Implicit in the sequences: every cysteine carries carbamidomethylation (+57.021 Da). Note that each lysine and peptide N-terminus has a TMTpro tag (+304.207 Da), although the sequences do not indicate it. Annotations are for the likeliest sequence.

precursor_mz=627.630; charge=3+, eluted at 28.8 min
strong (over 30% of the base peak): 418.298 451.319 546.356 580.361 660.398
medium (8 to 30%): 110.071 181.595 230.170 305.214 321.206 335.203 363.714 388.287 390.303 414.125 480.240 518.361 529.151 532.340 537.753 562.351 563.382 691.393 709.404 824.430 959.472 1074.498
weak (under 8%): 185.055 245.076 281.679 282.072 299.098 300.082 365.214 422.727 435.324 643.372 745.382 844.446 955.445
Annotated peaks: int DE 245.08 | y2-H2O(2+) 281.68 | cleaved tag 305.21 | a1 390.30 | b1 418.30 | y1 451.32 | a2 518.36 | b2 546.36 | y2-H2O 562.35 | y2 580.36 | b3-NH3 643.37 | b3 660.40 | y3-H2O 691.39 | y3 709.40 | y4 824.43 | b5-H3PO4 844.45 | b6-H3PO4 959.47 | b7-H3PO4 1074.50
Match: LQNS(+79.97)DDDEEK
Reliability: near certain
Modifications: phosphorylation on S4
Calculated mass: 1879.8698 Da
Species: Mus musculus
Observed mass: 1879.868 Da
Order taken from the database: S4-D6

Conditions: The material is from Mus musculus. The sample: strain: Collaborative Cross strains (mixed in multiplex); material: heart; treatment: fasted 6 hours; extract: Fe-NTA phosphopeptide enrichment; multiplexed samples: male and female mice of 58 Collaborative Cross strains plus pooled reference. enzyme=trypsin. Spectra were acquired by HCD fragmentation.